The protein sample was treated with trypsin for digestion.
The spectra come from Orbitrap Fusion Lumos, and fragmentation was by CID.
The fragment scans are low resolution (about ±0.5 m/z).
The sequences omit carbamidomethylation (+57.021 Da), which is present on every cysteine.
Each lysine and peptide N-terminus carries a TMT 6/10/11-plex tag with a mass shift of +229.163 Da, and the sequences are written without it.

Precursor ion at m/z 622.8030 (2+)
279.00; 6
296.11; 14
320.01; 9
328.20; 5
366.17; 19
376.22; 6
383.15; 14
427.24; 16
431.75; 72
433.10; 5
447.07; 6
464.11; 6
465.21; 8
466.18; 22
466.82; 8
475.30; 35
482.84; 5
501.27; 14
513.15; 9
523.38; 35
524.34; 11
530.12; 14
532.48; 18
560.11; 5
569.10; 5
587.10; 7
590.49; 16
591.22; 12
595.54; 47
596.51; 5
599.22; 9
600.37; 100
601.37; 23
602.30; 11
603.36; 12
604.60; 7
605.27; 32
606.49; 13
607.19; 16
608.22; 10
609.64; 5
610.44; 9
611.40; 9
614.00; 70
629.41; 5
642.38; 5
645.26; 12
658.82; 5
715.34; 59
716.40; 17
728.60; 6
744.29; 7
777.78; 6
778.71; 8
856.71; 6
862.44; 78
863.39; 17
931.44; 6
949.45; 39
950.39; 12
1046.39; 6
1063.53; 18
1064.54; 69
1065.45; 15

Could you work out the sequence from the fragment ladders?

Precursor at m/z 622.8030 and 2+, hence neutral mass 1243.591 Da.

y ions read from the C-terminal end; the starting point is water plus a proton (19.018):
y2 296.11: +277.09 = a gap, perhaps N + Y
y3 383.15: +87.04 = S
y4 530.12: +146.97 = F
y5 645.26: +115.14 = D
y6 744.29: +99.03 = V
Gap from the last y ion to MH+: 500.31 = a gap, perhaps D + R, after taking off the terminal +229.16

b-ion ladder, read starting at the N-terminus, from a single proton (1.007):
b ion 501.27: +500.26 = a gap, perhaps D + R, after taking off the terminal +229.16
b ion 600.37: +99.10 = V
b ion 715.34: +114.97 = D
b ion 862.44: +147.10 = F
b ion 949.45: +87.01 = S
b ion 1063.53: +114.08 = N
Delta (MH+ - H2O - last b): 163.06 = Y

Result: (500.26 Da)VDFSNY, incomplete where a mass is shown.

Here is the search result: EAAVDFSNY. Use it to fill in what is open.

500.26 Da is (tmt)-EAA, whose residues add up to 500.280.
Total: 1243.592 Da calculated, 1243.591 Da from the precursor.

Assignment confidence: almost certain
Ions assigned: y2-17 = 279.00, y2 = 296.11, y3-17 = 366.17, y3 = 383.15, b3 = 501.27, y4-17 = 513.15, y4 = 530.12, b4 = 600.37, b4+i = 601.37, precursor-18(2+) = 614.00, y5 = 645.26, b5 = 715.34, b5+i = 716.40, y6 = 744.29, b6 = 862.44, b6+i = 863.39, b7-18 = 931.44, b7 = 949.45, b7+i = 950.39, b8-17 = 1046.39, b8 = 1063.53